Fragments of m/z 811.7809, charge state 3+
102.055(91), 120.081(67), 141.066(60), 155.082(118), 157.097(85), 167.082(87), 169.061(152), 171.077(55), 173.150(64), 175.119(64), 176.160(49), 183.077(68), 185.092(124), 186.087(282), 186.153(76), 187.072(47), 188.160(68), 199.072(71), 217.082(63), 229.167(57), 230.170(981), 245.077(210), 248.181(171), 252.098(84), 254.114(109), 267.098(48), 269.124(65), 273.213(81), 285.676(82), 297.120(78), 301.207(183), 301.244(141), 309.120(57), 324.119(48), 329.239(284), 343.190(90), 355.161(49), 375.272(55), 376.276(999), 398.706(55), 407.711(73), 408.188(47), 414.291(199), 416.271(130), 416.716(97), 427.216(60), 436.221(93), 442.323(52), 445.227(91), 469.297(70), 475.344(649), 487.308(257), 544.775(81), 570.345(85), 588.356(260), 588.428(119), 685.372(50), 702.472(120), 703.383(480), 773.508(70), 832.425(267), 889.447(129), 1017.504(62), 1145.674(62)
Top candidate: [+229.1629]-VSATDEGQASLPSSTANLVK[+229.1629]
Match probability: 99%
Competing matches: none in contention
Modified residues: a TMT 6/10/11-plex tag on the N-terminus and a TMT 6/10/11-plex tag on K20
Formula: C98[13C]8H179N25[15N]2O37
Calculated monoisotopic mass: 2432.3164 Da
Error: +1.8 ppm
Intensity explained: 70%
Bonds covered: 14 of 19
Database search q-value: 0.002
Measured neutral mass: 2432.321 Da
Peak assignments:
102.055(91) "immonium E", 120.081(67) "unassigned", 141.066(60) "unassigned", 155.082(118) "unassigned", 157.097(85) "internal PS-CO", 167.082(87) "internal PS-H2O", 169.061(152) "internal EG-H2O", 171.077(55) "unassigned", 173.150(64) "unassigned", 175.119(64) "unassigned", 176.160(49) "unassigned", 183.077(68) "unassigned", 185.092(124) "internal PS", 186.087(282) "internal GQ", 186.153(76) "unassigned", 187.072(47) "internal EG", 188.160(68) "unassigned", 199.072(71) "internal TD-H2O", 217.082(63) "internal TD", 229.167(57) "unassigned", 230.170(981) "whole tag", 245.077(210) "internal DE", 248.181(171) "unassigned", 252.098(84) "unassigned", 254.114(109) "unassigned", 267.098(48) "unassigned", 269.124(65) "unassigned", 273.213(81) "unassigned", 285.676(82) "unassigned", 297.120(78) "unassigned", 301.207(183) "unassigned", 301.244(141) "a1", 309.120(57) "unassigned", 324.119(48) "unassigned", 329.239(284) "b1", 343.190(90) "unassigned", 355.161(49) "unassigned", 375.272(55) "unassigned", 376.276(999) "y1", 398.706(55) "unassigned", 407.711(73) "unassigned", 408.188(47) "unassigned", 414.291(199) "unassigned", 416.271(130) "b2", 416.716(97) "unassigned", 427.216(60) "unassigned", 436.221(93) "unassigned", 442.323(52) "unassigned", 445.227(91) "unassigned", 469.297(70) "b3-H2O", 475.344(649) "y2", 487.308(257) "b3", 544.775(81) "unassigned", 570.345(85) "b4-H2O", 588.356(260) "b4", 588.428(119) "y3", 685.372(50) "b5-H2O", 702.472(120) "y4", 703.383(480) "b5", 773.508(70) "y5", 832.425(267) "b6", 889.447(129) "b7", 1017.504(62) "b8", 1145.674(62) "y9"

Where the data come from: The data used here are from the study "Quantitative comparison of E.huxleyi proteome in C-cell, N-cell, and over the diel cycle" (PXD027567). Source species: Emiliania huxleyi. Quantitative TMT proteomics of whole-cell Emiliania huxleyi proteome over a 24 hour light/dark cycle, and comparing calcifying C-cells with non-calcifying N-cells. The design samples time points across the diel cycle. Enzyme used for proteolysis: trypsin. Note that the data were acquired on Q Exactive HF with HCD fragmentation.